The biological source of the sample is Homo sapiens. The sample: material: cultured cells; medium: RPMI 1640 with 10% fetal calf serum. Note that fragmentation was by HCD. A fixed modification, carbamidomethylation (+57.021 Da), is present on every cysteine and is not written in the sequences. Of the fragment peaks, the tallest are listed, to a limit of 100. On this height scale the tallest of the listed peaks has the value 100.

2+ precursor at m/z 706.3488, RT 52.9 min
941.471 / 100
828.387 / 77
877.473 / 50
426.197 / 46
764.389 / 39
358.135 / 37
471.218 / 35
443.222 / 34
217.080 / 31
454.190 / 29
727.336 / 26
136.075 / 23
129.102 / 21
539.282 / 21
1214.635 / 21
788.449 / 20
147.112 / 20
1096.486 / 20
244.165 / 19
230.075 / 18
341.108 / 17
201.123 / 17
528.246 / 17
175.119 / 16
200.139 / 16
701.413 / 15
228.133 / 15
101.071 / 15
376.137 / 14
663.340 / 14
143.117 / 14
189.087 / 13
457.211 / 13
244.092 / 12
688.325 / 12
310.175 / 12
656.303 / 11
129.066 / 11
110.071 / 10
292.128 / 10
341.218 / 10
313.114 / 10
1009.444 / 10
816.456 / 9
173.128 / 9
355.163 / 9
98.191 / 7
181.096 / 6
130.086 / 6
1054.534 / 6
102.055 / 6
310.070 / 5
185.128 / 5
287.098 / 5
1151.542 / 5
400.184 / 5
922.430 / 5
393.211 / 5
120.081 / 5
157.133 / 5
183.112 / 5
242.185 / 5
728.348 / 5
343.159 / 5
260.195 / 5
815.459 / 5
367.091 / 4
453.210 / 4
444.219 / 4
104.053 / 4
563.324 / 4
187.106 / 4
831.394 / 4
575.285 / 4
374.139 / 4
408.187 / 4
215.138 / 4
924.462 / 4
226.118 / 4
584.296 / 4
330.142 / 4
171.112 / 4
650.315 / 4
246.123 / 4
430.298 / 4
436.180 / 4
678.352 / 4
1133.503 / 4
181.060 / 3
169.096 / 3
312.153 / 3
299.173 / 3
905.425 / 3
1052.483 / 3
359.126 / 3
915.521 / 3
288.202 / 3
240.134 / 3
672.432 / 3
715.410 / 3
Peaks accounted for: y1 147.112; y2 310.175; y3 457.211; y4 528.246; y5 656.303; y6 727.336; y7 828.387; y8 941.471; b2 129.066; b3 244.092; b4 358.135; b5 471.218; b6 584.296; y1-18 129.102; y1-17 130.086; y3-64 393.211; y6-64 663.340; y7-64 764.389; y8-64 877.473; b4-17 341.108; b5-18 453.210; b5-17 454.190; a2 101.071; a5 443.222; internal GDN 287.098; internal NII 341.218; internal DNI 343.159; internal GDNI 400.184; imm(M) 104.053; imm(Y) 136.075
Best candidate: AGDNIITAQAM(+15.99)YK (confidence 0.99)
Mods: oxidation on M11
Theoretical neutral mass: 1410.6813 Da
Intensity explained: 53%
Bond coverage: 11 of 12